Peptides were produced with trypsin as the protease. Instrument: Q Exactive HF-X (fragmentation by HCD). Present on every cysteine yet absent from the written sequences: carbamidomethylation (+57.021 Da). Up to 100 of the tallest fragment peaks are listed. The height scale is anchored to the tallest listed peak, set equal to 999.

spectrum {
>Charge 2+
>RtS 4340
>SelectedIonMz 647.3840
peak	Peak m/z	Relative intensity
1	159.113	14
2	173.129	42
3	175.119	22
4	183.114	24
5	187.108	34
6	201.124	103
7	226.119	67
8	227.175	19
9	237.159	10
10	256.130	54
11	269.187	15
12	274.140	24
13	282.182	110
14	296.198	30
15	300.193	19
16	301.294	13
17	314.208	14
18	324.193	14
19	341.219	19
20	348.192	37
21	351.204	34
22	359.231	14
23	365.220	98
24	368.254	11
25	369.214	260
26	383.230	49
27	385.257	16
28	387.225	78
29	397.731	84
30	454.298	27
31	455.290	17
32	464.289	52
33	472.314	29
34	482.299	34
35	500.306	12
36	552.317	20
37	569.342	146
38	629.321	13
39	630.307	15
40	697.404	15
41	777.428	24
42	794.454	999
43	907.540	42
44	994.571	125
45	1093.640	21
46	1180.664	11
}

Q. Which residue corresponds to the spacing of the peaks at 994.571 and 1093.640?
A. Observed 99.069, residue mass 99.068, matched to valine (V).

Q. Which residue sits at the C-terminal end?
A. R, arginine.

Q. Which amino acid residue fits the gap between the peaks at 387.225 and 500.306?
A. Gap: 113.081 | Match: leucine or isoleucine (L/I) | Residue mass: 113.084

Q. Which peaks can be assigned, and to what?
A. 175.119 -> y1+ | 385.257 -> y3+ | 569.342 -> y5+ | 697.404 -> y6+ | 794.454 -> y7+ | 397.731 -> y7++ | 907.540 -> y8+ | 994.571 -> y9+ | 1093.640 -> y10+ | 1180.664 -> y11+ | 201.124 -> b2+ | 300.193 -> b3+ | 387.225 -> b4+ | 500.306 -> b5+ | 552.317 -> y5-NH3+ | 777.428 -> y7-NH3+ | 183.114 -> b2-H2O+ | 282.182 -> b3-H2O+ | 369.214 -> b4-H2O+ | 482.299 -> b5-H2O+ | 173.129 -> a2+ | 359.231 -> a4+ | 472.314 -> a5+ | 159.113 -> internal SV-CO | 187.108 -> internal SV | 226.119 -> internal PQ | 256.130 -> internal SVS-H2O | 274.140 -> internal SVS

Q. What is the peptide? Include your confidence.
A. {"LSVSIPQPSPLR": "very strong, 99%"}

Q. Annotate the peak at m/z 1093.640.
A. The peak at m/z 1093.640 is assigned to y10+, which represents the last 10 residues (VSIPQPSPLR), charge 1+.

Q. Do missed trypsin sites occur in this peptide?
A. No.

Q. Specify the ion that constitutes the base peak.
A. What appears at m/z 794.454 is y7+, namely the last 7 residues (PQPSPLR), charge 1+.

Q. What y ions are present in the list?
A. y1, y3, y5, y6, y7, y8, y9, y10 and y11.